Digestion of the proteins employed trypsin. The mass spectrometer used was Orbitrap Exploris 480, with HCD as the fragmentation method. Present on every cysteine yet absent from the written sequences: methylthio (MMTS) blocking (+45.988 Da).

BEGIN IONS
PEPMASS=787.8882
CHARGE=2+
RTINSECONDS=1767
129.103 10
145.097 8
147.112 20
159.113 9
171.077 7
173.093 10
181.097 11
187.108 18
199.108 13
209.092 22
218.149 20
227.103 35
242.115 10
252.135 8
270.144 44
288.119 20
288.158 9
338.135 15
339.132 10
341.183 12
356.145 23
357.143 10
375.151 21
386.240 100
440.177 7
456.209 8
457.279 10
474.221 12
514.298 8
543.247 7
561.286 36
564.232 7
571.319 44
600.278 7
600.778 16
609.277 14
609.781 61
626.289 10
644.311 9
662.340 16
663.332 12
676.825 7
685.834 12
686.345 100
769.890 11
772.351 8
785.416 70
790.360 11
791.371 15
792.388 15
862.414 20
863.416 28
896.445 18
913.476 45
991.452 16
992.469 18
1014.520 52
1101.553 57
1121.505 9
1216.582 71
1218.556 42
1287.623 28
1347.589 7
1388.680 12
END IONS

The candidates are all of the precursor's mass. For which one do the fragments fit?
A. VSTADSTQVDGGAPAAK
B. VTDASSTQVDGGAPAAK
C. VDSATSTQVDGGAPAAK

(A)

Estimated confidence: 99%
Fragment matches: y8 = 686.345 | y4 = 386.240 | y13 = 1216.582 | y9 = 785.416 | y12 = 1101.553 | y11 = 1014.520 | y10 = 913.476 | y7 = 571.319 | b3-H2O = 270.144 | y14 = 1287.623 | int. STAD = 375.151 | int. TAD = 288.119 | y2 = 218.149 | y1 = 147.112 | y10-NH3 = 896.445 | b2 = 187.108 | b5 = 474.221 | b4-H2O = 341.183 | y15 = 1388.680 | y15-H2O 2+ = 685.834 | b8 = 790.360 | int. TA = 173.093 | y1-H2O = 129.103 | y5 = 457.279 | b3 = 288.158 | y14 2+ = 644.311 | a2 = 159.113 | int. TA-CO = 145.097 | y6 = 514.298 | b8-H2O = 772.351 | b5-H2O = 456.209 | y13-NH3 2+ = 600.278 | b6-H2O = 543.247
Likely interfering peptide: EPEPEEAETPSTEK (2+), giving b2 = 227.103 | b3 = 356.145 | y5 = 561.286 | y6 = 662.340 | y8 = 862.414 | y9 = 991.452